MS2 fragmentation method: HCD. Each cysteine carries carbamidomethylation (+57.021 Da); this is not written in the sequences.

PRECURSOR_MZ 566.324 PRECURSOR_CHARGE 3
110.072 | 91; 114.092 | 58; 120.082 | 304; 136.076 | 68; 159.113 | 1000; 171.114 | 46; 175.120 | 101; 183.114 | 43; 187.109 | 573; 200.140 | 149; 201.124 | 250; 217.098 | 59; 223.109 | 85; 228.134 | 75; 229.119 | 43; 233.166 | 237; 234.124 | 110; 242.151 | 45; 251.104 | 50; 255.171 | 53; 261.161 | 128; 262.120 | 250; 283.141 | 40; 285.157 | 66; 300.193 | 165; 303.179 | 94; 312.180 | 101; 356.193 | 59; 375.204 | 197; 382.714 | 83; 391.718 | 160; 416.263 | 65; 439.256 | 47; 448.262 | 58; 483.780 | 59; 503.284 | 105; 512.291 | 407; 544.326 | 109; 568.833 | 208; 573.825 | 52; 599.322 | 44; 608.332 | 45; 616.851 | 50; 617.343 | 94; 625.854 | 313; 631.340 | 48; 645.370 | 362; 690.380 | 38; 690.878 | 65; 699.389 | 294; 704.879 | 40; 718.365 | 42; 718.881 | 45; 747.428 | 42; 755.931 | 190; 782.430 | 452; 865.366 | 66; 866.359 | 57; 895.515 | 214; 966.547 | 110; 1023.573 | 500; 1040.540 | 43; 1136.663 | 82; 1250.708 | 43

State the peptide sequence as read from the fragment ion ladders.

The precursor, m/z 566.324 with charge state 3+, has neutral mass 1695.950 Da.

y-ion series, C-terminus onward, starting at 19.018 (water plus a proton):
y1 175.120: +156.102 = R
y(n) 303.179: +128.059 = a gap that fits Q, or A + G (order open)
y(n) 416.263: +113.084 = L/I
y(n) 544.326: +128.063 = Q
y(n) 645.370: +101.044 = T
y(n) 782.430: +137.060 = H
y(n) 895.515: +113.085 = L/I
y(n) 966.547: +71.032 = A
y(n) 1023.573: +57.026 = G
y(n) 1136.663: +113.090 = L/I
y(n) 1250.708: +114.045 = N
What is left from the last y ion to MH+: 446.25 = residues left unassigned

Stepping through the b ions from the N-terminus, beginning from a proton (1.007):
b2 187.109: +186.102 = a gap that fits S + V (order open)
b3 300.193: +113.084 = L/I

b 300.193 plus y 1250.708 differs from the neutral mass plus two protons by 147.06 = F

Partial sequence: (186.102 Da)LFNLGALHTQL(128.059 Da)R. L = Leu or Ile.

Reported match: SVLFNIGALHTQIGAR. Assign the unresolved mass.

Gap 186.102 -> SV (186.100)
Gap 128.059 -> GA (128.059)
The peptide's calculated mass is 1695.942 Da.

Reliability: 0.99
Explained peaks: 110.07: immonium H | 120.08: immonium F | 159.11: a2 | 171.11: int. IG | 175.12: y1 | 187.11: b2 | 200.14: int. NI-CO | 228.13: int. NI | 233.17: int. LF-CO | 234.12: int. FN-CO | 242.15: int. QI | 261.16: int. LF | 262.12: int. FN | 285.16: int. NIG | 300.19: b3 | 303.18: y3 | 356.19: int. NIGA | 375.20: int. LFN | 382.71: y7-H2O++ | 391.72: y7++ | 416.26: y4 | 439.26: y8-H2O++ | 448.26: y8++ | 483.78: y9++ | 503.28: y10-H2O++ | 512.29: y10++ | 544.33: y5 | 568.83: y11++ | 616.85: y12-H2O++ | 617.34: y12-NH3++ | 625.85: y12++ | 645.37: y6 | 690.38: y13-H2O++ | 690.88: y13-NH3++ | 699.39: y13++ | 755.93: y14++ | 782.43: y7 | 895.52: y8 | 966.55: y9 | 1023.57: y10 | 1136.66: y11 | 1250.71: y12